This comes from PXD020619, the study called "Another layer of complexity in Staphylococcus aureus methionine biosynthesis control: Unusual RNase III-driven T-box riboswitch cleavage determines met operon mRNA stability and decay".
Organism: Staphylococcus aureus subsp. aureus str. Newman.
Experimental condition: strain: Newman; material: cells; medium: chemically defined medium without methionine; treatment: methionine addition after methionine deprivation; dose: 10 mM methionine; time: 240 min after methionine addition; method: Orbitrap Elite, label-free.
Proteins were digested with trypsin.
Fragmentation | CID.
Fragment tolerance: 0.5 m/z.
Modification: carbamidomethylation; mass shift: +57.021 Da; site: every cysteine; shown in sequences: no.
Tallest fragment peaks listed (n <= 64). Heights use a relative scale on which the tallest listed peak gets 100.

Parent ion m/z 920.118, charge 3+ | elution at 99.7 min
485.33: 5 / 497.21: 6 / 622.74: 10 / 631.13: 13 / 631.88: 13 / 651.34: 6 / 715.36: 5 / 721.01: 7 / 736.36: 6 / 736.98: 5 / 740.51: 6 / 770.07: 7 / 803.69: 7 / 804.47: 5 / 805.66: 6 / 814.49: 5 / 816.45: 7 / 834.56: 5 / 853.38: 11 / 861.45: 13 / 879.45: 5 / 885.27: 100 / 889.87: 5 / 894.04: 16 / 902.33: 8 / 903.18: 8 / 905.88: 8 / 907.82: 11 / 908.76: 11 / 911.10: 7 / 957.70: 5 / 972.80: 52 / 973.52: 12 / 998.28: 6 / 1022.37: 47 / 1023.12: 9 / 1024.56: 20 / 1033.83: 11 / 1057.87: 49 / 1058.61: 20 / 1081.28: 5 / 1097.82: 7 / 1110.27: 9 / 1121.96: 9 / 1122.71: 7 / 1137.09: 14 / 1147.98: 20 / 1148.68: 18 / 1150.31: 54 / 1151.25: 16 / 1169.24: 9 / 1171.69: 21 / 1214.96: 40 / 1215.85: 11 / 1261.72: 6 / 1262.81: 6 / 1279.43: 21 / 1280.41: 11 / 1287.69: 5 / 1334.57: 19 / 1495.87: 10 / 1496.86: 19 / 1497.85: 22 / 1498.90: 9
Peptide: SLEEGQAVEFEVVEGDRGPQAAN(deam)VVK (weak) or SLEEGQAVEFEVVEGDRGPQ(deam)AANVVK (very weak)
Same sequence; the site is what is uncertain.
Observed mass: 2757.332 Da
Explained peaks (best match):
y14(2+): 721.01
y18(2+): 972.80
y19(2+): 1022.37
y20(2+): 1057.87
y21(2+): 1121.96
y23(2+): 1214.96
y24(2+): 1279.43
b7: 715.36
b8: 814.49
b22(2+): 1150.31